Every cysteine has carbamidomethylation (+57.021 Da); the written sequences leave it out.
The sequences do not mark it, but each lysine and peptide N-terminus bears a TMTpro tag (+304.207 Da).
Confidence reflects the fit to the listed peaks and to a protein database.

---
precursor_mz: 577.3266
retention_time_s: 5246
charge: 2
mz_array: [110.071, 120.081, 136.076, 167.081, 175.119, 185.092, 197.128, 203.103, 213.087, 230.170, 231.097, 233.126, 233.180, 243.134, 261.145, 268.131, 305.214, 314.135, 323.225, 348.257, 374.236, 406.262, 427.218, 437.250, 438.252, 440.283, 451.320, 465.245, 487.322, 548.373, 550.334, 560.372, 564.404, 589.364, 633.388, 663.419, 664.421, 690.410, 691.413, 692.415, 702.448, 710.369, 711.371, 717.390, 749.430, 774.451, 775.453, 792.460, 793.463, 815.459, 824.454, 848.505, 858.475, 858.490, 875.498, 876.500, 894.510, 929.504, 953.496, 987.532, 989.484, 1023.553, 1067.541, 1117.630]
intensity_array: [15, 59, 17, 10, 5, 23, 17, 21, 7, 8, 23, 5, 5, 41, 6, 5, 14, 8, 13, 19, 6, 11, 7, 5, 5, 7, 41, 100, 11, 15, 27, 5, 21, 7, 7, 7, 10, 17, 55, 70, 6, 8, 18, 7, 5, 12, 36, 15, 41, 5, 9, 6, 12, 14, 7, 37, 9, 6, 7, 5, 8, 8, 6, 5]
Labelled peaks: 261.15: y2 +EL, 465.25: b1 +C, 691.41: b3 +LL, 792.46: b4 +T, 243.13: y2-H2O, 774.45: b4-H2O, 875.50: b5-H2O, 437.25: a1, 550.33: a2, 663.42: a3, 305.21: tag ion
Candidate peptides: {"CLLTTEL": "probable"}
PTMs: only the fixed ones; Monoisotopic mass: 1152.6385 Da; Error: +0.1 ppm; Bond coverage: 4 of 6; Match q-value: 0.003; Order taken from the database: E6-L7

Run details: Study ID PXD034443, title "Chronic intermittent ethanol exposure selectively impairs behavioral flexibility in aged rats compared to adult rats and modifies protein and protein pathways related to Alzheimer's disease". The sample is from Rattus norvegicus. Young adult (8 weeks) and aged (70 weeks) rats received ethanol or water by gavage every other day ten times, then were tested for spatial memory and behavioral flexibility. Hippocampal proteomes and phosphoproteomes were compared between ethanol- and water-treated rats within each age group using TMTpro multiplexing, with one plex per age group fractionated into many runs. Sample details: material: hippocampus; time: aged (70 weeks old at start); tmt mix: ethanol gavage and water gavage rats; fraction: 2. The protease used was trypsin. Note that the instrument was Q Exactive HF.